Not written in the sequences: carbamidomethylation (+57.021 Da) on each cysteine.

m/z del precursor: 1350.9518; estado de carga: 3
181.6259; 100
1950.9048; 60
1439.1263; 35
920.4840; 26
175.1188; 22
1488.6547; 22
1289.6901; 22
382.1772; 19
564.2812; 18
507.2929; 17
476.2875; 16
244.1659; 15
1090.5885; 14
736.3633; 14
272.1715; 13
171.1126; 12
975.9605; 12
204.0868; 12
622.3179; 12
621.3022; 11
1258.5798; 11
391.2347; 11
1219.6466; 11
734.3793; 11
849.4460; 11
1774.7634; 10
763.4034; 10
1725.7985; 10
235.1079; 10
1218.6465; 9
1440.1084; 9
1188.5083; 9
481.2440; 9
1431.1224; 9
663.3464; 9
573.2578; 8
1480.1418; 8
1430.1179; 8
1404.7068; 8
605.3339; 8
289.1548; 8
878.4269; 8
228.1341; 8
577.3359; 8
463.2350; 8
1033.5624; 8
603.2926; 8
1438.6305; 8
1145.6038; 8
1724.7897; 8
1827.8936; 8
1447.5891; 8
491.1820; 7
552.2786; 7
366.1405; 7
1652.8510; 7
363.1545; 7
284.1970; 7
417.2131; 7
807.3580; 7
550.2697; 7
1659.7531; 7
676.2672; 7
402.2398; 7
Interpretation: GILGYTEDQVVSCDFNSDSHSSTFDAGAGIALNDNFVK (90%)
Formula: C174H260N46O64S | Monoisotopic mass: 4049.8225 Da | Precursor error: +2.7 ppm | Matched intensity: 26% | Bond coverage: 16 of 37 | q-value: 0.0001 | Precursor neutral mass: 4049.834 Da
Annotation: 171.1126: b2, 284.1970: b3, 507.2929: y4, 577.3359: a6, 605.3339: b6, 622.3179: y5, 734.3793: b7, 736.3633: y6, 849.4460: y7, 920.4840: y8, 1033.5624: y9, 1090.5885: y10, 1218.6465: y12, 1219.6466: y12 isotope, 1289.6901: y13, 1404.7068: y14, 1430.1179: y27-NH3++, 1438.6305: y27++, 1652.8510: y16

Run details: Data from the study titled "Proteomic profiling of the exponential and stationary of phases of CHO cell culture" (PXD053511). The sample under study is from Cricetulus griseus. Sample details: strain: CHO-K1GS (non-antibody producing); material: cell pellet; medium: CD FortiCHO with 4 mM L-glutamine; treatment: cycloheximide before harvest; dose: 100 µg/ml for 5 min; time: 96 h (exponential phase). Protease for the digest: trypsin. Fragmentation was carried out by HCD, with Orbitrap Eclipse as the instrument.